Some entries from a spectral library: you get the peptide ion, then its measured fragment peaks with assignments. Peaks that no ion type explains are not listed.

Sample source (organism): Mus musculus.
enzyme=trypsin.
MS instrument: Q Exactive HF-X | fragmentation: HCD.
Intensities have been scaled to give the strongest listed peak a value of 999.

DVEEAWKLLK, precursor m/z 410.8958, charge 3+
<peaks>
#1 [887.529, 21] y7
#2 [758.494, 76] y6
#3 [687.454, 58] y5
#4 [508.795, 22] y8^2+
#5 [501.375, 86] y4
#6 [499.787, 145] y8-18^2+
#7 [435.265, 64] y7-18^2+
#8 [379.748, 36] y6^2+
#9 [373.280, 81] y3
#10 [355.269, 24] y3-18
#11 [315.181, 22] int. WK
#12 [260.197, 90] y2
#13 [259.092, 59] int. EE
#14 [241.082, 67] int. EE-18
#15 [231.097, 102] int. EE-28
#16 [215.103, 83] b2
#17 [187.108, 999] a2
#18 [159.092, 186] immonium W
#19 [147.113, 238] y1
#20 [130.086, 165] y1-17
#21 [129.102, 293] y1-18
#22 [88.040, 48] a1
#23 [86.097, 234] immonium L/I
</peaks>
Reliability: 0.99